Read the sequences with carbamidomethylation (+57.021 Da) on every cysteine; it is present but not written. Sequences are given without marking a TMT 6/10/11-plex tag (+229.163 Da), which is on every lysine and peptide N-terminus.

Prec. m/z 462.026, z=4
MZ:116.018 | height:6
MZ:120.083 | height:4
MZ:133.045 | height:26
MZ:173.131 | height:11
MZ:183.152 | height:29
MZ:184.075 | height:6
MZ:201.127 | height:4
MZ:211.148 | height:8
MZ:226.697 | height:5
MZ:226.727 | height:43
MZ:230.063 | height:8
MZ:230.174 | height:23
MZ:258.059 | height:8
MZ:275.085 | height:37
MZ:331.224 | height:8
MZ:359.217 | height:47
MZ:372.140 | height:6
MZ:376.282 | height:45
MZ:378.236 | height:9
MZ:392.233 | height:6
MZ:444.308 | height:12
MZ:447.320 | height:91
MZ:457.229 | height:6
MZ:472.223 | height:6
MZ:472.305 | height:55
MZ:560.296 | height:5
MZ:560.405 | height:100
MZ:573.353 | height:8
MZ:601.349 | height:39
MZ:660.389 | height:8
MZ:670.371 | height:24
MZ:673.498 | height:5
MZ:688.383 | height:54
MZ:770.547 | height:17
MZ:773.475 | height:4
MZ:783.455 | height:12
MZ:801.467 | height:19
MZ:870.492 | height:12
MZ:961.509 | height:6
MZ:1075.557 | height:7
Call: ELESICNPIIAK
Reliability: very high, 99%
Competing matches: nothing close
Monoisotopic mass: 1844.0483 Da
Intensity explained: 84%
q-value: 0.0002
Fragment annotation:
133.045: Imm-C(cam)
173.131: internal SI-CO
183.152: internal PI-CO
201.127: internal SI
211.148: internal PI
230.174: intact tag
275.085: internal CN
331.224: a(1)
359.217: b(1)
372.140: internal CNP
376.282: y(1)
444.308: a(2)
447.320: y(2)
472.305: b(2)
560.405: y(3)
573.353: a(3)
601.349: b(3)
660.389: a(4)
670.371: b(4)-H2O
673.498: y(4)
688.383: b(4)
770.547: y(5)
773.475: a(5)
783.455: b(5)-H2O
801.467: b(5)
961.509: b(6)

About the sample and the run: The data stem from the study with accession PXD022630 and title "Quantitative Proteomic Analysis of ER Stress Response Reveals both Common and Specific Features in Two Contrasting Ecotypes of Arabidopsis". Sample origin: Arabidopsis thaliana. Sample conditions: material: whole seedlings. Proteolysis was carried out with trypsin. Spectra from Q Exactive, fragmentation method HCD.